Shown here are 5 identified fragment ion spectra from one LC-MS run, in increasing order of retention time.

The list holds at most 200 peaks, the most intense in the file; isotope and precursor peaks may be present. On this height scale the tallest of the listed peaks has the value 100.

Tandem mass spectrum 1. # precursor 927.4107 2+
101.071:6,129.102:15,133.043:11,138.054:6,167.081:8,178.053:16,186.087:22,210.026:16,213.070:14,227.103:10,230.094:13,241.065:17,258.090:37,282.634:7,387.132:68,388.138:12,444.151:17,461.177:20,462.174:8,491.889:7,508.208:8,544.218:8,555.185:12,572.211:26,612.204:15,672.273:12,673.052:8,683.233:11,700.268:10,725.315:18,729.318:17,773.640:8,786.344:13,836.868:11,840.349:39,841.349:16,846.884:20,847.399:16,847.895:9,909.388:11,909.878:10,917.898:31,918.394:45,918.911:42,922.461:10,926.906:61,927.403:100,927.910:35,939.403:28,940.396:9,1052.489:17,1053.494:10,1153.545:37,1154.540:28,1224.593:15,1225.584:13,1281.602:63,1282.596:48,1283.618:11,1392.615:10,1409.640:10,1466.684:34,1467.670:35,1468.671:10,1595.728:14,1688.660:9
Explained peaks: 725.315 is y6, 840.349 is y7 +D, 939.403 is y8 +V, 1052.489 is y9 +L, 1153.545 is y10 +T, 1224.593 is y11 +A, 1281.602 is y12 +G, 1409.640 is y13 +Q, 1466.684 is y14 +G, 1595.728 is y15 +E, 846.884 is y16(2+) +P, 258.090 is b2 +C[Carbamidomethyl]P, 387.132 is b3 +E, 444.151 is b4 +G, 572.211 is b5 +Q, 700.268 is b7 +GA, 1392.615 is y13-NH3, 555.185 is b5-NH3, 612.204 is b6-NH3, 683.233 is b7-NH3, 133.043 is a1, 230.094 is a2, 544.218 is a5, 672.273 is a7, 917.898 is precursor-H2O(2+), 918.394 is precursor-NH3(2+), 926.906 is precursor(2+), 186.087 is GQ internal, 227.103 is PE internal, 101.071 is imm Q, 388.138 is b3 M+1, 841.349 is y7 M+1, 927.403 is precursor(2+) M+1, 927.910 is precursor(2+) M+2, 1053.494 is y9 M+1, 1154.540 is y10 M+1, 1282.596 is y12 M+1
Leading candidate: C[Carbamidomethyl]PEGQGATLVDRGDNTY via the M+1 peak
Match confidence: secure, 99%
Precursor neutral mass: 1852.807 Da (M+1 peak)

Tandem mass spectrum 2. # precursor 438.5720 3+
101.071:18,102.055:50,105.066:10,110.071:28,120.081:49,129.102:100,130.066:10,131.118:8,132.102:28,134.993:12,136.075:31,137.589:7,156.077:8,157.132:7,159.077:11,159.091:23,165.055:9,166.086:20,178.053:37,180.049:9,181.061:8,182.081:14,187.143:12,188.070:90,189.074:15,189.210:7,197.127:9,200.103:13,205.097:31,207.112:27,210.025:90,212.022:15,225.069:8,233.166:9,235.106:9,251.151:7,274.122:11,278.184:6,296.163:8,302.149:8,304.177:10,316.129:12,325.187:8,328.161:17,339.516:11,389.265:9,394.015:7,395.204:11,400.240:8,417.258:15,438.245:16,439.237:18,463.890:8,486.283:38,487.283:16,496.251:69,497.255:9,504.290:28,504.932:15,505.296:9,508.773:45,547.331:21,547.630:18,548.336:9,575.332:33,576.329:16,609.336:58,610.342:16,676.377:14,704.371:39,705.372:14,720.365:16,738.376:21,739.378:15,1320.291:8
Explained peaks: 182.081 is y1 +Y, 395.204 is y3 +RG, 496.251 is y4 +T, 609.336 is y5 +L, 738.376 is y6 +E, 304.177 is b2 +RF, 417.258 is b3 +L, 504.290 is b4 +S, 575.332 is b5 +A, 704.371 is b6 +E, 296.163 is y5-H2O(2+), 720.365 is y6-H2O, 400.240 is b3-NH3, 486.283 is b4-H2O, 389.265 is a3, 547.331 is a5, 676.377 is a6, 102.055 is imm E, 120.081 is imm F, 136.075 is imm Y, 487.283 is b4-H2O M+1, 497.255 is y4 M+1, 505.296 is b4 M+1, 548.336 is a5 M+1, 610.342 is y5 M+1, 705.372 is b6 M+1, 739.378 is y6 M+1
Leading candidate: RFLSAELTRGY via the M+1 peak
Match confidence: secure, 99%
Precursor neutral mass: 1312.694 Da (M+1 peak)

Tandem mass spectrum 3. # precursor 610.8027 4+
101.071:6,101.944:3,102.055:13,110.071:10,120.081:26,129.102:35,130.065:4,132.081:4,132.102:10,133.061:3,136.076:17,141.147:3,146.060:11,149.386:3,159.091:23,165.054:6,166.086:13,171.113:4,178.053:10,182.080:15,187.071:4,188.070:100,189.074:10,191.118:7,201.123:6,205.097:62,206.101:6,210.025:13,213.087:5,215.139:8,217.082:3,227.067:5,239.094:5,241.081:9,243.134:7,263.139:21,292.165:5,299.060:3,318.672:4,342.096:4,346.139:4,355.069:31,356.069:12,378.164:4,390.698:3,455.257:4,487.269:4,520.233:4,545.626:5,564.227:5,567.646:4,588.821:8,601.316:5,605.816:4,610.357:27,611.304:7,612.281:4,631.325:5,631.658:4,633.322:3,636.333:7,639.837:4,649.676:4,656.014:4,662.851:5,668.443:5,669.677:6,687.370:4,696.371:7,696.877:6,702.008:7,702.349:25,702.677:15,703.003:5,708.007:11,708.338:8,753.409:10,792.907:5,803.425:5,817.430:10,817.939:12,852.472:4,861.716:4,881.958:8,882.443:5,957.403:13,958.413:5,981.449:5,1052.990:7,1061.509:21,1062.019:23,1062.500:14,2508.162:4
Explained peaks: 205.097 is y1 +W, 292.165 is b2 +KY, 636.333 is b5 +KTD, 318.672 is b5(2+), 639.837 is b11(2+), 696.371 is b12(2+) +I, 817.430 is b14(2+) +LE, 881.958 is b15(2+) +E, 631.325 is b16(3+) +E, 669.677 is b17(3+) +D, 1061.509 is b18(2+) +D, 708.007 is b18(3+), 687.370 is b12-H2O(2+), 1052.990 is b18-NH3(2+), 102.055 is imm E, 136.076 is imm Y, 159.091 is imm W, 206.101 is y1 M+1, 631.658 is b16(3+) M+1, 696.877 is b12(2+) M+1, 708.338 is b18(3+) M+1, 817.939 is b14(2+) M+1, 1062.019 is b18(2+) M+1
Leading candidate: KYKTDGKEKEAILEEEDDLW via the M+1 peak
Match confidence: secure, 99%
Precursor neutral mass: 2439.182 Da (M+1 peak)

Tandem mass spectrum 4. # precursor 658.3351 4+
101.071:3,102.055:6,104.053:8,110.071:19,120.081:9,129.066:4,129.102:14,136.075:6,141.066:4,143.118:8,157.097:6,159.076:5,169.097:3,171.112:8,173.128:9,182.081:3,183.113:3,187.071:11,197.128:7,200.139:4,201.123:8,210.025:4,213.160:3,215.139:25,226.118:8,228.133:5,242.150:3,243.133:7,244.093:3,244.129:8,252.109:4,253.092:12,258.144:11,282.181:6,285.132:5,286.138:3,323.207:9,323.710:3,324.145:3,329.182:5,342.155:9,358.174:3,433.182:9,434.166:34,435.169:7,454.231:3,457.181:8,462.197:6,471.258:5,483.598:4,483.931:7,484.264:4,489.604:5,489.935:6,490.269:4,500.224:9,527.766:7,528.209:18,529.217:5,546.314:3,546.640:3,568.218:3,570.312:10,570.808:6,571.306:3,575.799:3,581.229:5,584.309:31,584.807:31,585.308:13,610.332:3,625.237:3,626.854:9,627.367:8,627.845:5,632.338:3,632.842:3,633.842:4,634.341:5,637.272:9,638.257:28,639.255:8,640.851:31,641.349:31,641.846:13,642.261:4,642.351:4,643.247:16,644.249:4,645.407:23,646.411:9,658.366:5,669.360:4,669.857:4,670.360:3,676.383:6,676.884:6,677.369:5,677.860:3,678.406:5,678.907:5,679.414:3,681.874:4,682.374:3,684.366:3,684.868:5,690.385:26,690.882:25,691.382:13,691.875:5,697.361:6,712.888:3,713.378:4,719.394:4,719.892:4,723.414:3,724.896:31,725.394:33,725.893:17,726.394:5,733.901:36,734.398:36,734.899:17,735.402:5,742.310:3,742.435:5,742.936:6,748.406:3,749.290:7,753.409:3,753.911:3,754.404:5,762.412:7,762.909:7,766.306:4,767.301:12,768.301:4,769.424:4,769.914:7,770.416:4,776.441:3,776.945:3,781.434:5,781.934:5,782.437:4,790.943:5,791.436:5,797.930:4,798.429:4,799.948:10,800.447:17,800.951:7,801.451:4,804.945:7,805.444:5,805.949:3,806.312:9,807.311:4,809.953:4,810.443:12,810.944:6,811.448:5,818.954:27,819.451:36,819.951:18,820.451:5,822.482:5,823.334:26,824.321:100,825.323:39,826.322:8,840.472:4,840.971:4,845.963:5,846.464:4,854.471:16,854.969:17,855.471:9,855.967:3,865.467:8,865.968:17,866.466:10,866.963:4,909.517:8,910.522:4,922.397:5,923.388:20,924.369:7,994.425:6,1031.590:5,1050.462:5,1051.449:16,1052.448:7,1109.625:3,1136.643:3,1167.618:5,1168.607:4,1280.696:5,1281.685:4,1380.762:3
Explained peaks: 182.081 is y1 +Y, 434.166 is y3 +HN[Deamidated], 581.229 is y4 +F, 638.257 is y5 +G, 767.301 is y6 +E, 824.321 is y7 +G, 923.388 is y8 +V, 462.197 is y8(2+), 994.425 is y9 +A, 1051.449 is y10 +G, 244.129 is b2 +DK, 358.174 is b3 +N, 471.258 is b4 +I, 527.766 is b9(2+), 1167.618 is b10 +I, 584.309 is b10(2+), 1280.696 is b11 +L, 640.851 is b11(2+), 690.385 is b12(2+) +V, 733.901 is b13(2+) +S, 489.604 is b13(3+), 818.954 is b15(2+) +LG, 854.471 is b16(2+) +A, 749.290 is y6-H2O, 806.312 is y7-H2O, 226.118 is b2-H2O, 454.231 is b4-NH3, 575.799 is b10-NH3(2+), 632.338 is b11-NH3(2+), 681.874 is b12-NH3(2+), 724.896 is b13-H2O(2+), 725.394 is b13-NH3(2+), 781.434 is b14-H2O(2+), 809.953 is b15-H2O(2+), 810.443 is b15-NH3(2+), 845.963 is b16-NH3(2+), 101.071 is GA-CO internal, 129.066 is GA internal, 129.102 is VG-CO internal, 143.118 is LG-CO internal, 157.097 is VG internal, 159.076 is GE-CO internal, 171.112 is LG internal, 173.128 is IS-CO internal, 183.113 is IS-H2O internal, 187.071 is GE internal, 200.139 is NI-CO internal, 201.123 is IS internal, 213.160 is LV internal, 228.133 is NI internal, 242.150 is LGA internal, 244.093 is EN internal, 253.092 is HN[Deamidated] internal, 258.144 is SLG internal, 285.132 is FH internal, 286.138 is VGE internal, 329.182 is SLGA internal, 342.155 is GFH internal, 457.181 is GFHN[Deamidated] internal, 610.332 is PRENI internal, 723.414 is PRENIL internal, 102.055 is imm E, 110.071 is imm H, 120.081 is imm F, 136.075 is imm Y, 435.169 is y3 M+1, 489.935 is b13(3+) M+1, 490.269 is b13(3+) M+2, 584.807 is b10(2+) M+1, 585.308 is b10(2+) M+2, 632.842 is b11-NH3(2+) M+1, 639.255 is y5 M+1, 641.349 is b11(2+) M+1, 641.846 is b11(2+) M+2, 642.351 is b11(2+) M+3, 682.374 is b12-NH3(2+) M+1, 690.882 is b12(2+) M+1, 691.382 is b12(2+) M+2, 725.893 is b13-NH3(2+) M+1, 726.394 is b13-NH3(2+) M+2, 734.398 is b13(2+) M+1, 734.899 is b13(2+) M+2, 735.402 is b13(2+) M+3, 768.301 is y6 M+1, 781.934 is b14-H2O(2+) M+1, 782.437 is b14-H2O(2+) M+2, 807.311 is y7-H2O M+1, 810.944 is b15-NH3(2+) M+1, 811.448 is b15-NH3(2+) M+2, 819.451 is b15(2+) M+1, 819.951 is b15(2+) M+2, 820.451 is b15(2+) M+3, 825.323 is y7 M+1, 826.322 is y7 M+2, 846.464 is b16-NH3(2+) M+1, 854.969 is b16(2+) M+1, 855.471 is b16(2+) M+2, 855.967 is b16(2+) M+3, 1052.448 is y10 M+1
Leading candidate: DKNISPRENILVSLGAVGEGFHN[Deamidated]Y
Match confidence: probable, 95%
Precursor neutral mass: 2629.311 Da

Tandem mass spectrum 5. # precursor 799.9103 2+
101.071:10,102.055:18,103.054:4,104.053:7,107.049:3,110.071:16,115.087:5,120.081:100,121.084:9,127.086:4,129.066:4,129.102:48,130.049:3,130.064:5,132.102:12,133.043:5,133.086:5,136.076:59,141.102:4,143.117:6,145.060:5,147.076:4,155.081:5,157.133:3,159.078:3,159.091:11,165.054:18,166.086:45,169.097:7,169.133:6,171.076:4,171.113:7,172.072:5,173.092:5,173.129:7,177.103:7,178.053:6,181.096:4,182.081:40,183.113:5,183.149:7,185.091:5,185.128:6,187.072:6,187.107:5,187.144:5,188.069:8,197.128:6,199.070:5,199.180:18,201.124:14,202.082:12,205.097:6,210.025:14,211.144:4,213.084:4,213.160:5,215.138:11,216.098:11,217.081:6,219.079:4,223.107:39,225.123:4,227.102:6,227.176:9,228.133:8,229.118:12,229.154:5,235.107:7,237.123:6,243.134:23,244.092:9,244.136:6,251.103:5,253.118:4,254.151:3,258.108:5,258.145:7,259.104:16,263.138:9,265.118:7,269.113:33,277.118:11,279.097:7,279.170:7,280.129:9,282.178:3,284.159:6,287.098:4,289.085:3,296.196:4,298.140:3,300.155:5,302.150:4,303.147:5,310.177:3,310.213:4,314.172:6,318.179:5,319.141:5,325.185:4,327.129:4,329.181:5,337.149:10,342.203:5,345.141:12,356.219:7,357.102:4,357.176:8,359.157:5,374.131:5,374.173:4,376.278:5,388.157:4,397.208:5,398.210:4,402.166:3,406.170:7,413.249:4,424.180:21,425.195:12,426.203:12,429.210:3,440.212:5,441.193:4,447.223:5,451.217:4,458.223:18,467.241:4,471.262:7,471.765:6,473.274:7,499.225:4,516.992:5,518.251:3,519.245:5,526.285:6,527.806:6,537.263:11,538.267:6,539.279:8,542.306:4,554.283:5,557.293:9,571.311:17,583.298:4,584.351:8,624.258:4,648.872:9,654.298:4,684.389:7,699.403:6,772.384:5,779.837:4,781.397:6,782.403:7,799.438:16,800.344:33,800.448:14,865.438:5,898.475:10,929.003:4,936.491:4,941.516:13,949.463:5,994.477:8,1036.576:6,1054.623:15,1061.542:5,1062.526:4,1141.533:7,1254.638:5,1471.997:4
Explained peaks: 166.086 is y1 +F, 223.107 is y2 +G, 280.129 is y3 +G, 337.149 is y4 +G, 424.180 is y5 +S, 537.263 is y6 +I, 227.176 is b2 +LI, 571.311 is b5 +TNE, 684.389 is b6 +I, 898.475 is b8 +VD, 1061.542 is b9 +Y, 205.097 is y2-H2O, 319.141 is y4-H2O, 406.170 is y5-H2O, 519.245 is y6-H2O, 310.213 is b3-H2O, 554.283 is b5-NH3, 199.180 is a2, 172.072 is GGG internal, 202.082 is SGG internal, 258.145 is ISG internal, 259.104 is SGGG internal, 327.129 is TNE-H2O internal, 329.181 is ITN internal, 342.203 is EIV internal, 345.141 is TNE internal, 357.176 is NEI internal, 458.223 is ITNE internal, 102.055 is imm E, 120.081 is imm F, 136.076 is imm Y, 121.084 is imm F M+1, 538.267 is y6 M+1
Leading candidate: LITNEIVDYISGGGF via the M+1 peak
Match confidence: secure, 99%
Precursor neutral mass: 1597.806 Da (M+1 peak)

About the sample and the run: The sample under study is from Homo sapiens. Conditions of this sample: material: prefrontal cortex, sarkosyl-insoluble filament extract; clinical group: FTLD-TDP type C; extract: sarkosyl-insoluble, chymotrypsin digest; fraction: 1. Digest: chymotrypsin. Instrument: Q Exactive Plus, HCD.